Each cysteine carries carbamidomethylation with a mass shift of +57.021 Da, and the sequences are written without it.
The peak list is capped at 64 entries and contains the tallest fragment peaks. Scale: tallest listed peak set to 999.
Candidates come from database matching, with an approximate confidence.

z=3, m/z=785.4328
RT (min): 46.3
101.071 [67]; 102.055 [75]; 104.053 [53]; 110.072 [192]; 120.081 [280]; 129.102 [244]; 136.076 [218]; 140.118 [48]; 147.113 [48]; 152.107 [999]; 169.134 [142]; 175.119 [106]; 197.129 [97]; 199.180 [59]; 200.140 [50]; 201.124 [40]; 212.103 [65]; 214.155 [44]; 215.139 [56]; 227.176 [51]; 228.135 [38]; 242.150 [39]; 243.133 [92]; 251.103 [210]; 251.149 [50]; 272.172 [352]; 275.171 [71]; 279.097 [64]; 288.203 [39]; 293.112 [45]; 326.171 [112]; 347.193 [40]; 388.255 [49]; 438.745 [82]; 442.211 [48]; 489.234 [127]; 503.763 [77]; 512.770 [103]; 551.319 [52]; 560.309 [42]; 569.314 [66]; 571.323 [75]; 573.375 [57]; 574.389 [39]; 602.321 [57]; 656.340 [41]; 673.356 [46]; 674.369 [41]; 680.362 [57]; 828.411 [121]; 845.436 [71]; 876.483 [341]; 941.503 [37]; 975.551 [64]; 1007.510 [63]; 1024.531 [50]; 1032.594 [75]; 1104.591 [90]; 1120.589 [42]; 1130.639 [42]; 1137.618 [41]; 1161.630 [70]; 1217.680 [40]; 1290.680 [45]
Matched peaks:
  147.11 y1 +K
  275.17 y3 +AG
  388.26 y4 +I
  551.32 y5 +Y
  680.36 y6 +E
  876.48 y8 +PV
  438.75 y8^2+
  975.55 y9 +V
  1104.59 y10 +E
  1217.68 y11 +I
  242.15 b2 +QL
  828.41 b7
  1024.53 b8 +K[+68.0262]
  512.77 b8^2+
  1137.62 b9 +L
  569.31 b9^2+
  129.10 y1-H2O
  1007.51 b8-NH3
  503.76 b8-H2O^2+
  1120.59 b9-NH3
  560.31 b9-H2O^2+
  101.07 a1
  214.16 a2
  326.17 int. EVP
  489.23 int. PVEY
  602.32 int. PVEYI
  673.36 int. PVEYIA
  102.06 imm(E)
  136.08 imm(Y)
Plausible peptides:
#1 QLEKDDVK[+68.0262]LIEVPVEYIAGK (0.98)
Formula: C108H176N24O34; Calculated monoisotopic mass: 2353.2781 Da; Explained intensity: 40%; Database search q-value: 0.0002; Protein match: DNA-directed RNA polymerase subunit beta (rpoB, P0A8V4); Location: 276-295; Organism: Escherichia coli

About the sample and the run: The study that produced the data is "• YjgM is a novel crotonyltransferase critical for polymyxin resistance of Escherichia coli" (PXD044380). The sample under study is from Escherichia coli. Sample conditions: material: whole-cell protein; genotype: wild type; extract: crotonyl-lysine peptide enrichment. Protease used: trypsin. Mass spectrometer Q Exactive, fragmentation HCD.